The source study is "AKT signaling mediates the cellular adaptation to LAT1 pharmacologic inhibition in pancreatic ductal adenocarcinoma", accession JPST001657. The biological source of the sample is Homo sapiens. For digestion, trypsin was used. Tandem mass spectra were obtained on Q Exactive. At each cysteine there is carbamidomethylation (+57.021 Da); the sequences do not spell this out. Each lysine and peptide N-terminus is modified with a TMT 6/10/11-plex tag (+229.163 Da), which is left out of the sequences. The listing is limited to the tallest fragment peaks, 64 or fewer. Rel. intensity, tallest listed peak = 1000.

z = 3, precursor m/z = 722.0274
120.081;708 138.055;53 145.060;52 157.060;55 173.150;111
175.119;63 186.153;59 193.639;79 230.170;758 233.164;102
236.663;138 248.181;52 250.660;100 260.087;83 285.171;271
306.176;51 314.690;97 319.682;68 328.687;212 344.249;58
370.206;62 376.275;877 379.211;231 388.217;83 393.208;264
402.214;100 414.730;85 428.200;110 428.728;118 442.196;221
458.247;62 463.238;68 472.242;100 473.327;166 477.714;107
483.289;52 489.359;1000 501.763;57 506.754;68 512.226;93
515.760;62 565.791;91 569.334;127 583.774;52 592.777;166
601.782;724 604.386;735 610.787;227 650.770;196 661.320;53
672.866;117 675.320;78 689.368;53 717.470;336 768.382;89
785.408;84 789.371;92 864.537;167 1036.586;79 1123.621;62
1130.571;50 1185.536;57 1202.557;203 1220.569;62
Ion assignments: 120.081 = imm(F), 145.060 = internal SG, 193.639 = b1^2+, 230.170 = intact tag, 250.660 = b2^2+, 260.087 = internal SGD, 285.171 = b3-H3PO4^2+, 328.687 = b4-H3PO4^2+, 376.275 = y1, 393.208 = b5-H3PO4^2+, 428.728 = b6-H3PO4^2+, 442.196 = b5^2+, 472.242 = b7-H3PO4^2+, 477.714 = b6^2+, 483.289 = b2-NH3, 489.359 = y2, 512.226 = b7-H2O^2+, 515.760 = b8-H3PO4^2+, 569.334 = b3-H3PO4, 601.782 = b10-H3PO4^2+, 604.386 = y3, 650.770 = b10^2+, 675.320 = b11-H3PO4^2+, 689.368 = parent-H3PO4^3+, 717.470 = y4, 785.408 = b5-H3PO4, 789.371 = b13-H3PO4^2+, 864.537 = y5, 1036.586 = y7, 1123.621 = y8, 1202.557 = b10-H3PO4
Top hit: RNS(ph)SEASSGDFLDLK (prob. 0.99)
Calculated monoisotopic mass: 2163.0615 Da
Protein match: Jupiter microtubule associated homolog 1 (JPT1, Q9UK76)
Organism: Homo sapiens
Precursor neutral mass: 2163.060 Da